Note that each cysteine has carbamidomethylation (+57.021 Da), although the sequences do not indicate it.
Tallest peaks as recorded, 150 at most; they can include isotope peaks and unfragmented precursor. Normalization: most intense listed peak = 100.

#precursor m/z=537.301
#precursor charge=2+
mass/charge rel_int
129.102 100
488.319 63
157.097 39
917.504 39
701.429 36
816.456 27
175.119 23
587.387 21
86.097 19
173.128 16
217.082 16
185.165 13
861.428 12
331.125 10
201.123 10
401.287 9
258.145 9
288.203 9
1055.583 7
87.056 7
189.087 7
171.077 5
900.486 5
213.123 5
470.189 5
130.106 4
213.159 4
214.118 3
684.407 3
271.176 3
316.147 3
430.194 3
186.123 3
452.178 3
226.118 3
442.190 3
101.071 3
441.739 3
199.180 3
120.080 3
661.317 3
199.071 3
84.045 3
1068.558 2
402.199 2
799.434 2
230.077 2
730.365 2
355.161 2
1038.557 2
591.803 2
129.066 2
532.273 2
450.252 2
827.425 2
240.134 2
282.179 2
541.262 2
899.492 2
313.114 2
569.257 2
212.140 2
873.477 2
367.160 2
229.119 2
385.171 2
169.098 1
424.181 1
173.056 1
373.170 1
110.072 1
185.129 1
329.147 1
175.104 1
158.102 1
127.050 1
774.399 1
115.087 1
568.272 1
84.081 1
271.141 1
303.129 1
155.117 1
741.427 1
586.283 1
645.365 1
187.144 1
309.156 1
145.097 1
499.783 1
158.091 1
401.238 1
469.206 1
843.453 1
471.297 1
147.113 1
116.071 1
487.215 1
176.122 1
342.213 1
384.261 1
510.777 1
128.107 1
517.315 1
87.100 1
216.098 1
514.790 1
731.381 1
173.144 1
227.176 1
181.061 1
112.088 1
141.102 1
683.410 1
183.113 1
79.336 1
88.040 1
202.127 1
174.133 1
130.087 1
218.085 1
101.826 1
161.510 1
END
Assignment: GVTDNVSLLR
Chance of being right: 99%
PTMs: none
Calculated mass: 1072.5877 Da
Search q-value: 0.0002
Protein: Propionyl-CoA carboxylase alpha chain, mitochondrial (NEMVEDRAFT_v1g171935, A7SLP5)
Precursor neutral mass: 1072.587 Da
Stretches of unproven order: G1-V2
Fragment ions: 86.097 = L/I immonium, 87.056 = N immonium, 87.100 = L/I immonium isotope, 88.040 = D immonium, 112.088 = R-NH3 immonium, 129.102 = a(2), 130.106 = a(2) isotope, 157.097 = b(2), 158.091 = y(1)-NH3, 158.102 = b(2) isotope, 173.128 = internal VT-CO, 174.133 = internal VT-CO isotope, 175.119 = y(1), 176.122 = y(1) isotope, 183.113 = internal VT-H2O, 186.123 = internal NV-CO, 189.087 = internal TD-CO, 199.071 = internal TD-H2O, 199.180 = internal LL-CO, 201.123 = internal VT, 202.127 = internal VT isotope, 214.118 = internal NV, 217.082 = internal TD, 218.085 = internal TD isotope, 227.176 = internal LL, 230.077 = internal DN, 240.134 = b(3)-H2O, 258.145 = b(3), 271.176 = y(2)-NH3, 288.203 = y(2), 313.114 = internal TDN-H2O, 329.147 = internal DNV, 331.125 = internal TDN, 342.213 = y(6)-H2O++, 355.161 = b(4)-H2O, 373.170 = b(4), 384.261 = y(3)-NH3, 401.287 = y(3), 430.194 = internal VTDN, 450.252 = y(8)-H2O++, 469.206 = b(5)-H2O, 470.189 = b(5)-NH3, 471.297 = y(4)-NH3, 487.215 = b(5), 488.319 = y(4), 499.783 = y(9)-H2O++, 568.272 = b(6)-H2O, 569.257 = b(6)-NH3, 586.283 = b(6), 587.387 = y(5), 684.407 = y(6)-NH3, 701.429 = y(6), 799.434 = y(7)-NH3, 816.456 = y(7), 900.486 = y(8)-NH3, 917.504 = y(8)

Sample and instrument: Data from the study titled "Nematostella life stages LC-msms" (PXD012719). Organism of origin: Nematostella vectensis. Digest: trypsin. Instrument: Q Exactive. Fragment peaks have been charge-reduced to 1+ wherever their charge could be determined.